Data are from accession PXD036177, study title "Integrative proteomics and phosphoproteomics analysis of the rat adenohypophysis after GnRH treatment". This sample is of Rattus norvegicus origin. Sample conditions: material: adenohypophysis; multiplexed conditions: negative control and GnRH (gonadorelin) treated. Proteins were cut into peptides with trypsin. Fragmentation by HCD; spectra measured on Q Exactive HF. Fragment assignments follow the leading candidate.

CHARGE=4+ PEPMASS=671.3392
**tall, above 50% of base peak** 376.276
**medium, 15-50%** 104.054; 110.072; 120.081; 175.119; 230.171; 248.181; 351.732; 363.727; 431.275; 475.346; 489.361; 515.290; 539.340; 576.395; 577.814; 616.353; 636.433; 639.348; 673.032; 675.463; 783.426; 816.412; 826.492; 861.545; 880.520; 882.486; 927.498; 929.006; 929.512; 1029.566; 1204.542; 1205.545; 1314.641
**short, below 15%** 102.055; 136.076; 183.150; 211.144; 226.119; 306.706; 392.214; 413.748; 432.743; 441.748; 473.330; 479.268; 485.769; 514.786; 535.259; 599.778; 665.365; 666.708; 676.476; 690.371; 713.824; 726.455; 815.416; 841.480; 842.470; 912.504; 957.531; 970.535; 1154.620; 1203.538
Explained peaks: {"y1": 376.28, "y2": 539.34, "y5": 880.52, "b7^2+": 535.26, "b8^2+": 599.78, "b10^2+": 713.82, "Imm-E": 102.06, "Imm-M": 104.05, "Imm-H": 110.07, "Imm-F": 120.08, "Imm-Y": 136.08, "cleaved tag": 230.17}
Putative IDs:
1) (tmt)-RGHNEMDEPMFTQPLMYK(tmt): probable, 90%
Molecular formula: C112[13C]8H186N28[15N]2O33S3
Monoisotopic mass: 2681.3170 Da
Error: +4.0 ppm
Share of listed intensity explained: 27%
Backbone bonds with an ion: 6 of 17
Order not fixed by the main ion series: R1-D7, P9-M10, F11-Q13, P14-M16
Likely also present: (tmt)-YYTSASGDEMVSLK(tmt), charge 3, m/z 670.35; its peaks: y2 489.36, y3 576.40, y4 675.46, b5 815.42, b9 1203.54